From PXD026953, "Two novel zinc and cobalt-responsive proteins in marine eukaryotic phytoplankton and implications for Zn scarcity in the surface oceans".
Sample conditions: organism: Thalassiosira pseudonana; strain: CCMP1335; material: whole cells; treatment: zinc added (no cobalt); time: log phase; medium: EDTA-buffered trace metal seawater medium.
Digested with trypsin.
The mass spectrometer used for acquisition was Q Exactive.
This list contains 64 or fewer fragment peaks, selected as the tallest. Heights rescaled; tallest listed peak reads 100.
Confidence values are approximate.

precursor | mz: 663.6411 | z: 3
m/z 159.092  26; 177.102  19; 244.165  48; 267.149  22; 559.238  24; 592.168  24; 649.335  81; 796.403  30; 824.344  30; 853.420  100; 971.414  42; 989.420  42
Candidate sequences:
1. ESGEREPGFFGFGSNFPK (0.90)
Formula: C91H125N23O28 | Calculated monoisotopic mass: 1987.9064 Da | Error: -2.5 ppm | Intensity explained: 81% | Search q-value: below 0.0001 | Protein match: Fucoxanthin chl a/c light-harvesting protein (Lhcr7, B8BYV4) | Position in protein: 151-168 | Measured neutral mass: 1987.901 Da | Stretches of unproven order: E1-R5, E6-F9, G13-F16, P17-K18
Peak assignments: 244.165 = y2, 559.238 = b5, 649.335 = y6, 796.403 = y7, 824.344 = b8-H2O, 853.420 = y8, 971.414 = b9-H2O, 989.420 = b9